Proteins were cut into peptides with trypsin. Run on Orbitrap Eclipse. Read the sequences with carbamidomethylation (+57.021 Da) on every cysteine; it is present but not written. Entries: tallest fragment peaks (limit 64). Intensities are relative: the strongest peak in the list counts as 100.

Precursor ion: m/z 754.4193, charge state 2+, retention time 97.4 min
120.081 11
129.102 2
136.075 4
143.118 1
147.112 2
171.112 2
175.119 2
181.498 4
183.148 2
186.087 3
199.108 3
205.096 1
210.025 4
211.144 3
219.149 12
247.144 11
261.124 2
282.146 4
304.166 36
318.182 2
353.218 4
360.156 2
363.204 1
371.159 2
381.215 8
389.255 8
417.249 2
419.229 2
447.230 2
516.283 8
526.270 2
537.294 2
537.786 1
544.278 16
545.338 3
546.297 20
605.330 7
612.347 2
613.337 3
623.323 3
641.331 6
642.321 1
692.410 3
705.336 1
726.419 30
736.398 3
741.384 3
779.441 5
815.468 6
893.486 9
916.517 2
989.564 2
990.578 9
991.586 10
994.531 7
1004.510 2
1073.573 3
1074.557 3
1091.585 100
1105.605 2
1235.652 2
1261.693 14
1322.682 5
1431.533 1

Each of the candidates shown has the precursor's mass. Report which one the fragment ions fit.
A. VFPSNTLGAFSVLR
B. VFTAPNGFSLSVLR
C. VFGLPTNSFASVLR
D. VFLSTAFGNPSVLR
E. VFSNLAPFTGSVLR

Candidate C.

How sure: secure
Fragment annotation:
175.119 y1
545.338 y5
692.410 y6
779.441 y7
893.486 y8
994.531 y9
1091.585 y10
546.297 y10²⁺
1261.693 y12
247.144 b2
304.166 b3
417.249 b4
381.215 y7-H2O²⁺
1073.573 y10-H2O
1074.557 y10-NH3
537.294 y10-H2O²⁺
537.786 y10-NH3²⁺
219.149 a2
389.255 a4
143.118 int. GL-CO
171.112 int. GL
183.148 int. LP-CO
199.108 int. PT
205.096 int. FG
211.144 int. LP
318.182 int. FGL
120.081 F immonium